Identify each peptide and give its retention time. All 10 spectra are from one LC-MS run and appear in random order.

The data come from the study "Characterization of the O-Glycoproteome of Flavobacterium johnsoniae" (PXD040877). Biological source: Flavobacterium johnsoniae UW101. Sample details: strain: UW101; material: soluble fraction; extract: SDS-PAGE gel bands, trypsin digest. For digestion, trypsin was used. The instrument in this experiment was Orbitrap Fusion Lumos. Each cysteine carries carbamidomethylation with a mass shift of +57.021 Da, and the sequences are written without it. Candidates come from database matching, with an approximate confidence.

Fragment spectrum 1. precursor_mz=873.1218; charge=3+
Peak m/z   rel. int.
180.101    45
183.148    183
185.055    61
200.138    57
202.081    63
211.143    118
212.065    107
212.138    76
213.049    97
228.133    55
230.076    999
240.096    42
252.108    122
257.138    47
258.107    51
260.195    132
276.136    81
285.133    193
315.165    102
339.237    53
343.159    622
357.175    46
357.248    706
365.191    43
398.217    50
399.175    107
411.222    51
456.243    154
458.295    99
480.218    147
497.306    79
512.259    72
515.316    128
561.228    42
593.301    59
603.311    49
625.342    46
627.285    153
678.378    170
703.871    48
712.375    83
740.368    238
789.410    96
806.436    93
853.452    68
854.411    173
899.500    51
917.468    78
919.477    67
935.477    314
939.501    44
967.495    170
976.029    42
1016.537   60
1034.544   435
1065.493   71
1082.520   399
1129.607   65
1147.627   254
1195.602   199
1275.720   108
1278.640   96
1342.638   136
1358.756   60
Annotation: 260.20 -> y2+ +LK, 357.25 -> y3+ +P, 458.30 -> y4+ +T, 515.32 -> y5+ +G, 678.38 -> y6+ +Y, 806.44 -> y7+ +Q, 935.48 -> y8+ +E, 1034.54 -> y9+ +V, 1147.63 -> y10+ +L, 1275.72 -> y11+ +K, 939.50 -> y16++, 230.08 -> b2+ +DN, 343.16 -> b3+ +L, 456.24 -> b4+ +L, 603.31 -> b5+ +F, 740.37 -> b6+ +H, 854.41 -> b7+ +N, 967.50 -> b8+ +I, 1082.52 -> b9+ +D, 1195.60 -> b10+ +L, 1342.64 -> b11+ +M(ox), 339.24 -> y3-H2O+, 497.31 -> y5-H2O+, 789.41 -> y7-NH3+, 917.47 -> y8-H2O+, 1016.54 -> y9-H2O+, 1358.76 -> y12-CH4SO+, 212.07 -> b2-H2O+, 213.05 -> b2-NH3+, 1065.49 -> b9-NH3+, 1278.64 -> b11-CH4SO+, 202.08 -> a2+, 315.17 -> a3+, 712.38 -> a6+, 183.15 -> internal PL-CO, 200.14 -> internal NL-CO, 211.14 -> internal PL, 228.13 -> internal NL, 240.10 -> internal EQ-H2O, 252.11 -> internal HN, 257.14 -> internal FH-CO, 258.11 -> internal EQ, 276.14 -> internal M(ox)K, 285.13 -> internal FH, 357.18 -> internal VEQ, 365.19 -> internal HNI, 398.22 -> internal LFH, 399.18 -> internal FHN, 480.22 -> internal HNID, 512.26 -> internal LFHN
Top hit: DNLLFHNIDLM(ox)KLVEQYGTPLK (confidence 0.99)
RT: 45.0 min

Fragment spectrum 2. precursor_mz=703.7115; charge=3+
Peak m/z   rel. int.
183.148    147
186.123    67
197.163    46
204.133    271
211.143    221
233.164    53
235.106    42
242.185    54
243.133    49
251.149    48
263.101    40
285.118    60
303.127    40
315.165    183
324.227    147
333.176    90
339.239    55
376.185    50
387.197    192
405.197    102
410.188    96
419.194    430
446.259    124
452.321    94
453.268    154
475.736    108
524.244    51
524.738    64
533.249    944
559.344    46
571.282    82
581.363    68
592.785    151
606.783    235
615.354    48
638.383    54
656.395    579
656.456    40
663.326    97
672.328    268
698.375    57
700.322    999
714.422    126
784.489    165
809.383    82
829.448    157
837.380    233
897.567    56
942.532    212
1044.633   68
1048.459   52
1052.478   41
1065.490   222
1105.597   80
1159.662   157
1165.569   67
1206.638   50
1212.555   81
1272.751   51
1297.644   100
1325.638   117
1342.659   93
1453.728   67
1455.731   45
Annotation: 204.13 -> y2+ +GK, 333.18 -> y3+ +E, 446.26 -> y4+ +L, 559.34 -> y5+ +L, 656.40 -> y6+ +P, 784.49 -> y7+ +K, 897.57 -> y8+ +I, 1044.63 -> y9+ +F, 1159.66 -> y10+ +D, 1272.75 -> y11+ +L, 387.20 -> b3+ +RTE, 571.28 -> b5+ +PS, 700.32 -> b6+ +E, 837.38 -> b7+ +H, 419.19 -> b7++, 475.74 -> b8++ +L, 1065.49 -> b9+ +D, 533.25 -> b9++, 1212.56 -> b10+ +F, 606.78 -> b10++, 1325.64 -> b11+ +I, 663.33 -> b11++, 1453.73 -> b12+ +K, 186.12 -> y2-H2O+, 315.17 -> y3-H2O+, 638.38 -> y6-H2O+, 410.19 -> b7-H2O++, 1048.46 -> b9-NH3+, 524.24 -> b9-H2O++, 524.74 -> b9-NH3++, 672.33 -> a6+, 809.38 -> a7+, 1297.64 -> a11+, 183.15 -> internal PL-CO, 211.14 -> internal PL, 235.11 -> internal DF-CO, 242.19 -> internal IK, 243.13 -> internal LE, 251.15 -> internal HL, 263.10 -> internal DF, 324.23 -> internal PLL, 339.24 -> internal IKP, 376.19 -> internal LDF, 452.32 -> internal IKPL, 453.27 -> internal PLLE
Top hit: RTEPSEHLDFIKPLLEGK (confidence 0.99)
RT: 32.3 min

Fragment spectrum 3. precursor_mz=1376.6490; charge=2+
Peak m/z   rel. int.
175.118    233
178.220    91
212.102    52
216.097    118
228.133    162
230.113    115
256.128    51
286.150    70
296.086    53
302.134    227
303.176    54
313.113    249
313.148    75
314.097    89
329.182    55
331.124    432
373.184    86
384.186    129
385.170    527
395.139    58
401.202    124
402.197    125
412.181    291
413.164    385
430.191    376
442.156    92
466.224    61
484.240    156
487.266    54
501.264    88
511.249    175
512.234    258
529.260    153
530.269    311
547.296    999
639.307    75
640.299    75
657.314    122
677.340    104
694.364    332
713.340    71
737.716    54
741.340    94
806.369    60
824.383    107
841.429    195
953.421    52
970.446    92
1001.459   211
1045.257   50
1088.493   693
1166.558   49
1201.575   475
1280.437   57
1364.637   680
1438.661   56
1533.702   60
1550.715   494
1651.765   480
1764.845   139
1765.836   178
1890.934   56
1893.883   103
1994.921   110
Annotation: 175.12 -> y1+ +R, 303.18 -> y2+ +Q, 547.30 -> y4+ +PF, 694.36 -> y5+ +F, 841.43 -> y6+ +F, 1001.46 -> y7+ +C, 1088.49 -> y8+ +S, 1201.58 -> y9+ +L, 1364.64 -> y10+ +Y, 1550.72 -> y11+ +W, 1651.77 -> y12+ +T, 1764.85 -> y13+ +L, 1893.88 -> y14+ +E, 1994.92 -> y15+ +T, 216.10 -> b2+ +QS, 331.12 -> b3+ +D, 430.19 -> b4+ +V, 529.26 -> b5+ +V, 657.31 -> b6+ +Q, 286.15 -> y2-NH3+, 530.27 -> y4-NH3+, 677.34 -> y5-NH3+, 313.11 -> b3-H2O+, 314.10 -> b3-NH3+, 412.18 -> b4-H2O+, 413.16 -> b4-NH3+, 511.25 -> b5-H2O+, 512.23 -> b5-NH3+, 639.31 -> b6-H2O+, 741.34 -> b7-NH3+, 970.45 -> b9-H2O+, 1533.70 -> b13-H2O+, 402.20 -> a4+, 501.26 -> a5+, 212.10 -> internal QT-H2O, 228.13 -> internal VQ, 230.11 -> internal QT, 302.13 -> internal SDV, 329.18 -> internal VQT, 373.18 -> internal PFQ, 395.14 -> internal SCF, 401.20 -> internal SDVV, 1765.84 -> y13+ 13C
Top hit: QSDVVQTTELTWYLSCFFPFQR (confidence 0.99)
RT: 53.9 min

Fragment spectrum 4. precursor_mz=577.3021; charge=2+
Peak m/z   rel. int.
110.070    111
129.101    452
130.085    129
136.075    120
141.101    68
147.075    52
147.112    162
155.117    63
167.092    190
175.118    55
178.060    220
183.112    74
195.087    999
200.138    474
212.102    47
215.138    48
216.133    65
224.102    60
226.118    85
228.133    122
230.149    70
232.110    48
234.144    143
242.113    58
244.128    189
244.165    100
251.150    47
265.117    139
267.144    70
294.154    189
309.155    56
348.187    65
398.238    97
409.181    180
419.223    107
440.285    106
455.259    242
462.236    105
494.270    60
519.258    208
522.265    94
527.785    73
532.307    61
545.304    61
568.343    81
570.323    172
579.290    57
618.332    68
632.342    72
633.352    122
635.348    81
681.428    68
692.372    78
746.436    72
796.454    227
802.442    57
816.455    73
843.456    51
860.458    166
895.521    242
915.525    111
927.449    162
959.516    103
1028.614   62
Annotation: 147.11 -> y1+ +K, 462.24 -> y4+ +PAM(ox), 519.26 -> y5+ +G, 632.34 -> y6+ +L, 959.52 -> y9+ +VDL, 195.09 -> b2+ +GH, 294.15 -> b3+ +V, 409.18 -> b4+ +D, 522.27 -> b5+ +L, 635.35 -> b6+ +L, 692.37 -> b7+ +G, 860.46 -> b9+ +PA, 129.10 -> y1-H2O+, 130.09 -> y1-NH3+, 230.15 -> y2-CH4SO+, 398.24 -> y4-CH4SO+, 455.26 -> y5-CH4SO+, 568.34 -> y6-CH4SO+, 681.43 -> y7-CH4SO+, 796.45 -> y8-CH4SO+, 895.52 -> y9-CH4SO+, 167.09 -> a2+, 494.27 -> a5+, 545.30 -> precursor-CH4SO++, 226.12 -> internal GPA, 110.07 -> immonium H
Top hit: GHVDLLGPAM(ox)K (confidence 0.99)
RT: 25.0 min

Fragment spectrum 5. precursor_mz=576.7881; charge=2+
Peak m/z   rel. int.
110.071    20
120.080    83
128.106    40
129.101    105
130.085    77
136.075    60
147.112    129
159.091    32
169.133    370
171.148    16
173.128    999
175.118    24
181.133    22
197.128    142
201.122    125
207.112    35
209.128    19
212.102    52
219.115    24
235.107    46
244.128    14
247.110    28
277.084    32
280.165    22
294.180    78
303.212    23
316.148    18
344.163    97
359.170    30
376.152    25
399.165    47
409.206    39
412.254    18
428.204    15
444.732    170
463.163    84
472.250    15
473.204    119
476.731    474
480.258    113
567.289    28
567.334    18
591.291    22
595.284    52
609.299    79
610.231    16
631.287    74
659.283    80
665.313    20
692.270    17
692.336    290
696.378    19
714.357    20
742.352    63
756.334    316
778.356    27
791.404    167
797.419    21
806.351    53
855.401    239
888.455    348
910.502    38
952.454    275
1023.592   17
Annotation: 147.11 -> y1+ +K, 294.18 -> y2+ +F, 480.26 -> y3+ +W, 609.30 -> y4+ +E, 756.33 -> y5+ +M(ox), 855.40 -> y6+ +V, 428.20 -> y6++, 952.45 -> y7+ +P, 476.73 -> y7++, 201.12 -> b2+ +SI, 129.10 -> y1-H2O+, 130.09 -> y1-NH3+, 591.29 -> y4-H2O+, 692.34 -> y5-CH4SO+, 791.40 -> y6-CH4SO+, 888.46 -> y7-CH4SO+, 444.73 -> y7-CH4SO++, 280.17 -> b3-H2O+, 173.13 -> a2+, 169.13 -> internal PV-CO, 197.13 -> internal PV, 219.12 -> internal VM(ox)-CO, 247.11 -> internal VM(ox), 277.08 -> internal M(ox)E, 344.16 -> internal PVM(ox), 376.15 -> internal VM(ox)E, 463.16 -> internal M(ox)EW, 473.20 -> internal PVM(ox)E, 610.23 -> internal M(ox)EWF, 659.28 -> internal PVM(ox)EW, 806.35 -> internal PVM(ox)EWF, 120.08 -> immonium F, 159.09 -> immonium W
Top hit: SIPVM(ox)EWFK (confidence 0.99)
RT: 36.5 min

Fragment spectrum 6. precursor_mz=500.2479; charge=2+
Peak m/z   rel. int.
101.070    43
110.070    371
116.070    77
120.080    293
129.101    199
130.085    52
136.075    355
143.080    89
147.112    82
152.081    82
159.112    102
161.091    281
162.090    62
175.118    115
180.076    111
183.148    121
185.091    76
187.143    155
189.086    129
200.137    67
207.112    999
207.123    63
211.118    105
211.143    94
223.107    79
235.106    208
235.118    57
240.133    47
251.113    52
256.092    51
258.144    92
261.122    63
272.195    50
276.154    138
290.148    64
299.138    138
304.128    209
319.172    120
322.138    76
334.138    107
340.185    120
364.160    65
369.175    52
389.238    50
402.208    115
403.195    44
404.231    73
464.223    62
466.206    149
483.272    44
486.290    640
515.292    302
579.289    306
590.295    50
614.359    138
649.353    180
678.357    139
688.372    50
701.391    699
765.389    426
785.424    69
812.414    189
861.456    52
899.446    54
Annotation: 175.12 -> y1+ +R, 319.17 -> y3+ +SG, 466.21 -> y4+ +M(ox), 579.29 -> y5+ +I, 290.15 -> y5++, 678.36 -> y6+ +V, 765.39 -> y7+ +S, 235.11 -> b2+ +SF, 322.14 -> b3+ +S, 402.21 -> y4-CH4SO+, 515.29 -> y5-CH4SO+, 614.36 -> y6-CH4SO+, 701.39 -> y7-CH4SO+, 304.13 -> b3-H2O+, 403.20 -> b4-H2O+, 207.11 -> a2+, 120.08 -> immonium F
Top hit: SFSVIM(ox)SGR (confidence 0.99)
RT: 27.2 min

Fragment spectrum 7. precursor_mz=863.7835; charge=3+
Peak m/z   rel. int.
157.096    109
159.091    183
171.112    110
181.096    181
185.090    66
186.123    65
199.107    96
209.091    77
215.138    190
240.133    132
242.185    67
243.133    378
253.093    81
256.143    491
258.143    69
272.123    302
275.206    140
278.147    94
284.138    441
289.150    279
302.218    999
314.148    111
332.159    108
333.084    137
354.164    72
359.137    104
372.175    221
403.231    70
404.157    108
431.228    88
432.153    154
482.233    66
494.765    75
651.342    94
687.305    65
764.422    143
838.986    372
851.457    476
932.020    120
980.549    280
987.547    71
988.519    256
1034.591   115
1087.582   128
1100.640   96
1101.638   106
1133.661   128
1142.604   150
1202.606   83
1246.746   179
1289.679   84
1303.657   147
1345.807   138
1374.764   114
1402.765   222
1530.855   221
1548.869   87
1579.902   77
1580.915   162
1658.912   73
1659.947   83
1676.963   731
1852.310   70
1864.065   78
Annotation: 275.21 -> y2+ +KK, 1034.59 -> y8+, 1133.66 -> y9+ +V, 1246.75 -> y10+ +I, 1345.81 -> y11+ +V, 1579.90 -> y13+ +SF, 1676.96 -> y14+ +P, 838.99 -> y14++, 932.02 -> y15++ +W, 980.55 -> y16++ +P, 157.10 -> b2+ +VG, 272.12 -> b3+ +D, 432.15 -> b4+ +C, 1659.95 -> y14-NH3+, 404.16 -> a4+, 314.15 -> internal PSF-H2O, 332.16 -> internal PSF, 333.08 -> internal GDC, 359.14 -> internal CPT, 431.23 -> internal PSFV, 482.23 -> internal PTPW, 159.09 -> immonium W
Top hit: VGDCPTPWPSFVIVVRDEFLKK (confidence 0.99)
RT: 43.2 min

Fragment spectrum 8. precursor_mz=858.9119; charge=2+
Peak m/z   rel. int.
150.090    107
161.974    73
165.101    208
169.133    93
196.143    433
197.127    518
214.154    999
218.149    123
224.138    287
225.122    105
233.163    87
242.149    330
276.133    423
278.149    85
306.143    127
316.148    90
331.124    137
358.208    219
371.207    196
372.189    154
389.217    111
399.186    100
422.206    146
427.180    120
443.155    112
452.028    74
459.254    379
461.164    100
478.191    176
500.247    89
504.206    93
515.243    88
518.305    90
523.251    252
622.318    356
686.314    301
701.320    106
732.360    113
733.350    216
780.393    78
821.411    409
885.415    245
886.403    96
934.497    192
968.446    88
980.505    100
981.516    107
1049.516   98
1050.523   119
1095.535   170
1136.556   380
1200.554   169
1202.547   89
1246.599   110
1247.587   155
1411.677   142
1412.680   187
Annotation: 218.15 -> y2+ +AK, 422.21 -> y4+ +GM(ox), 523.25 -> y5+ +T, 686.31 -> y6+ +Y, 885.42 -> y8+ +AQ, 1200.55 -> y11+ +SDI, 242.15 -> b2+ +QI, 389.22 -> b3+ +F, 358.21 -> y4-CH4SO+, 459.25 -> y5-CH4SO+, 622.32 -> y6-CH4SO+, 821.41 -> y8-CH4SO+, 934.50 -> y9-CH4SO+, 1049.52 -> y10-CH4SO+, 1136.56 -> y11-CH4SO+, 1411.68 -> y13-CH4SO+, 224.14 -> b2-H2O+, 225.12 -> b2-NH3+, 371.21 -> b3-H2O+, 372.19 -> b3-NH3+, 500.25 -> b4-NH3+, 701.32 -> b6-H2O+, 214.15 -> a2+, 316.15 -> internal SDI, 331.12 -> internal QSD, 478.19 -> internal FQSD, 1050.52 -> y10-CH4SO+ 13C, 1412.68 -> y13-CH4SO+ 13C
Top hit: QIFQSDIAQYTGM(ox)AK (confidence 0.99)
RT: 33.7 min

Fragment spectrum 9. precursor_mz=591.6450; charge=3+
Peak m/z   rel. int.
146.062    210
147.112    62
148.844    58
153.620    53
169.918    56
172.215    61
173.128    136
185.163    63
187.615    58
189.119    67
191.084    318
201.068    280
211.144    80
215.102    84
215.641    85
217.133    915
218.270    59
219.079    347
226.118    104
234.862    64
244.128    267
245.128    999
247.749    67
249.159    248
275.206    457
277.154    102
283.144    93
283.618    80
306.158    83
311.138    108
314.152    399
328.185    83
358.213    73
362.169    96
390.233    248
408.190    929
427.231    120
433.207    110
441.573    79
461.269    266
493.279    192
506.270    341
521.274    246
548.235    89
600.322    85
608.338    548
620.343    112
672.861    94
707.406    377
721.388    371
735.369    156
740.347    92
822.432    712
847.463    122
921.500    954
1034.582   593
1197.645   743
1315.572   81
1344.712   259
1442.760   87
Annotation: 147.11 -> y1+ +K, 275.21 -> y2+ +K, 390.23 -> y3+ +D, 461.27 -> y4+ +A, 608.34 -> y5+ +F, 707.41 -> y6+ +V, 822.43 -> y7+ +D, 921.50 -> y8+ +V, 1034.58 -> y9+ +I, 1197.65 -> y10+ +Y, 1344.71 -> y11+ +F, 672.86 -> y11++, 721.39 -> y12++ +P, 219.08 -> b2+ +MS, 201.07 -> b2-H2O+, 314.15 -> b3-H2O+, 191.08 -> a2+, 211.14 -> internal LP, 215.10 -> internal VD, 217.13 -> internal PF-CO, 244.13 -> internal DK, 245.13 -> internal PF, 249.16 -> internal YI-CO, 277.15 -> internal YI, 283.14 -> internal FY-CO, 311.14 -> internal FY, 328.19 -> internal IVD, 358.21 -> internal LPF, 362.17 -> internal DVF, 408.19 -> internal PFY, 433.21 -> internal DVFA, 521.27 -> internal LPFY, 620.34 -> internal PFYIV, 735.37 -> internal PFYIVD
Top hit: MSLPFYIVDVFADKK (confidence 0.99)
RT: 44.8 min

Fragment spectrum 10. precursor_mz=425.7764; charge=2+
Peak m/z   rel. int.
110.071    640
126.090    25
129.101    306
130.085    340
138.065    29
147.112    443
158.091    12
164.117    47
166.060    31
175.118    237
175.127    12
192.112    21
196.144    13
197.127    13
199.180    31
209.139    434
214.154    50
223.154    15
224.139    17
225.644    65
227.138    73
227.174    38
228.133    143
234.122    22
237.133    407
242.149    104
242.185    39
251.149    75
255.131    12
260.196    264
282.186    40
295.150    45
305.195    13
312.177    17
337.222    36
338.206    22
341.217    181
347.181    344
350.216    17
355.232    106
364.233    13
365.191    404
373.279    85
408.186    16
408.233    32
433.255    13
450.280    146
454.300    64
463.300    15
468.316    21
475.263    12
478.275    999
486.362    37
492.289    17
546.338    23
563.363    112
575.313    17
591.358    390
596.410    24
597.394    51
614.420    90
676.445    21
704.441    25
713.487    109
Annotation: 147.11 -> y1+ +K, 260.20 -> y2+ +I, 373.28 -> y3+ +I, 486.36 -> y4+ +I, 614.42 -> y5+ +Q, 713.49 -> y6+ +V, 237.13 -> b2+ +HV, 365.19 -> b3+ +Q, 478.28 -> b4+ +I, 591.36 -> b5+ +I, 704.44 -> b6+ +I, 129.10 -> y1-H2O+, 130.09 -> y1-NH3+, 242.19 -> y2-H2O+, 597.39 -> y5-NH3+, 347.18 -> b3-H2O+, 209.14 -> a2+, 450.28 -> a4+, 563.36 -> a5+, 676.45 -> a6+, 199.18 -> internal II-CO, 214.15 -> internal QI-CO, 227.17 -> internal II, 228.13 -> internal VQ, 242.15 -> internal QI, 341.22 -> internal VQI, 355.23 -> internal QII, 454.30 -> internal VQII, 468.32 -> internal QIII, 110.07 -> immonium H
Top hit: HVQIIIK (confidence 0.99)
RT: 24.1 min